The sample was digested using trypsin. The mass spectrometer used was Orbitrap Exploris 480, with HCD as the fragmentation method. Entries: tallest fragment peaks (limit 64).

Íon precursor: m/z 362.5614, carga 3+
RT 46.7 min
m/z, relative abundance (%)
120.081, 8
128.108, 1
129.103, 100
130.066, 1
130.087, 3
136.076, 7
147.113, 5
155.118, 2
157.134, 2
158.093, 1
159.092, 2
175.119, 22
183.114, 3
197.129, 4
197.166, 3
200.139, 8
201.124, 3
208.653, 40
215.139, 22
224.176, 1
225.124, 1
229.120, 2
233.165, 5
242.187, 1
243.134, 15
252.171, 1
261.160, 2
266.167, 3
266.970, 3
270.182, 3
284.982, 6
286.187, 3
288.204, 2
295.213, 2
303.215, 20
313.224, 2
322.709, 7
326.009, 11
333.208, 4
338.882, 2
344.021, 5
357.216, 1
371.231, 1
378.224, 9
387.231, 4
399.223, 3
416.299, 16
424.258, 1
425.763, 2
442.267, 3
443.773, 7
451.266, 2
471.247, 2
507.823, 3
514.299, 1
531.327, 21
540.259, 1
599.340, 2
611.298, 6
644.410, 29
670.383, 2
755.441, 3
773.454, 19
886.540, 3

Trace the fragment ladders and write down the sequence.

The precursor's neutral mass is 1084.662 Da, given m/z 362.5614 and charge 3+.

y ions, from the C-terminus, starting at water plus a proton (19.018):
y1 175.119: +156.101 = R
y2 303.215: +128.096 = K
y3 416.299: +113.084 = L/I
y4 531.327: +115.028 = D
y5 644.410: +113.083 = L/I
y6 773.454: +129.044 = E
y7 886.540: +113.086 = L/I
The whole peptide (MH+) lies 199.13 above the last y ion, matching a gap, perhaps A + K

b-ion series, N-terminus onward, starting at 1.007 (a proton):
b2 200.139: +199.132 = a gap, perhaps A + K
b3 313.224: +113.085 = L/I
b4 442.267: +129.043 = E
b6 670.383: +228.116 = a gap, perhaps D + L/I, or E + V
The whole peptide (MH+ - H2O) lies 397.28 above the last b ion, matching a stretch that the mass alone does not identify

Together the steps give [gap 199.132]LELDLKR, with each open stretch written as its mass. L is written for L/I.

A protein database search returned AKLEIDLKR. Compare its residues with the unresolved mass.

199.132 Da is AK, whose residues add up to 199.132.
Peptide mass: 1084.660 Da (calculated).

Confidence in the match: 0.99
Matched peaks:
m/z 158.09: y1-NH3
m/z 175.12: y1
m/z 183.11: b2-NH3
m/z 200.14: b2
m/z 201.12: ID-CO internal
m/z 208.65: y3++
m/z 215.14: LE-CO internal
m/z 225.12: LE-H2O internal
m/z 229.12: ID internal
m/z 242.19: KL internal
m/z 243.13: LE internal
m/z 266.17: y4++
m/z 286.19: y2-NH3
m/z 295.21: b3-H2O
m/z 303.22: y2
m/z 313.22: b3
m/z 322.71: y5++
m/z 338.88: y8+++
m/z 357.22: DLK internal
m/z 371.23: KLE internal
m/z 378.22: y6-H2O++
m/z 387.23: y6++
m/z 416.30: y3
m/z 424.26: b4-H2O
m/z 442.27: b4
m/z 443.77: y7++
m/z 471.25: LEID internal
m/z 507.82: y8++
m/z 514.30: y4-NH3
m/z 531.33: y4
m/z 644.41: y5
m/z 670.38: b6
m/z 755.44: y6-H2O
m/z 773.45: y6
m/z 886.54: y7